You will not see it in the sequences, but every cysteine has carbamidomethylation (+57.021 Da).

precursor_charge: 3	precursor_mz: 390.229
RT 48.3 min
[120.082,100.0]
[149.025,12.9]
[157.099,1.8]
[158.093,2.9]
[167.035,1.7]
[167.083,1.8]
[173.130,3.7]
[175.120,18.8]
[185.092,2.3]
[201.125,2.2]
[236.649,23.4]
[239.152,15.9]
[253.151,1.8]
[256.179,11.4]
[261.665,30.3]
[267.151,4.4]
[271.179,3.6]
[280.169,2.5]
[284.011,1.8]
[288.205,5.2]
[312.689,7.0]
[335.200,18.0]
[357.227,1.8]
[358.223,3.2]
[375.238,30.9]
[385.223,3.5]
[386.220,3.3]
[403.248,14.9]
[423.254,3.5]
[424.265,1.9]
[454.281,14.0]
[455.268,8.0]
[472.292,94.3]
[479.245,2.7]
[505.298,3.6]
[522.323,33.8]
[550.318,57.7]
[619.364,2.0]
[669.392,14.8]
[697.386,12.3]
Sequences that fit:
#1 VRFFFPSLR: confident
PTMs: none
Matched intensity: 84%
Bonds covered: 7 of 8
Protein: Melanoma-associated antigen 1 (MAGEA1, P43355)
Location: 290-298
Taxon: Homo sapiens
Peaks accounted for: 120.08 immonium F, 472.29 y4, 550.32 b4, 522.32 a4, 375.24 y3, 236.65 y4(2+), 175.12 y1, 239.15 b2-17, 403.25 b3, 669.39 a5, 454.28 y4-18, 697.39 b5, 256.18 b2, 455.27 y4-17, 288.21 y2, 267.15 b4-17(2+), 173.13 int SL-28, 271.18 y2-17, 386.22 b3-17, 158.09 y1-17, 185.09 int PS, 201.13 int SL, 619.36 y5, 157.10 int PS-28, 357.23 y3-18, 167.08 int PS-18

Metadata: organism=Homo sapiens. Protease: trypsin. Spectra were acquired by HCD fragmentation.